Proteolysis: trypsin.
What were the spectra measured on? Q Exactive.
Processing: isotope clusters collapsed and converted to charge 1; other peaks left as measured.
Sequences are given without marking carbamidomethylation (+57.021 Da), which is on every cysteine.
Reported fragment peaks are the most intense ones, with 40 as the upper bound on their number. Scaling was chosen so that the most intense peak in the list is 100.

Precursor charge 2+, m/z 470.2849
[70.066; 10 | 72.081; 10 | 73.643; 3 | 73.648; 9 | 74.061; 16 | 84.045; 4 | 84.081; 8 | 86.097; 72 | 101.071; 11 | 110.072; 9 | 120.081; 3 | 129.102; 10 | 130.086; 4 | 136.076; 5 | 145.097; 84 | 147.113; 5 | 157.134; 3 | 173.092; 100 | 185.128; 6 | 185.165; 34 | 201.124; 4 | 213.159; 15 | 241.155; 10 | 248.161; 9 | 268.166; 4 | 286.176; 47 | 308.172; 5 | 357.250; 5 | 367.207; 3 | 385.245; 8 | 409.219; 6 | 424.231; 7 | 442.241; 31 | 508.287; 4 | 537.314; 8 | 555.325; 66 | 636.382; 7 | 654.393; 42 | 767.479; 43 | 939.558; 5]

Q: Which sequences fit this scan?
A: TALVIGHTK (99%)

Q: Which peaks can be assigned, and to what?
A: y1 (147.113); y2 (248.161); y4 (442.241); y5 (555.325); y6 (654.393); y7 (767.479); b2 (173.092); b3 (286.176); b4 (385.245); y1-H2O (129.102); y1-NH3 (130.086); y3-H2O (367.207); y4-H2O (424.231); y5-H2O (537.314); y6-H2O (636.382); b3-H2O (268.166); a1 (74.061); a2 (145.097); a4 (357.250); precursor (939.558); int AL-CO (157.134); int AL (185.128); int LV-CO (185.165); int LV (213.159); int IGH (308.172); int IGHT (409.219); imm. V (72.081); imm. K-NH3 (84.081); imm. L/I (86.097); imm. H (110.072)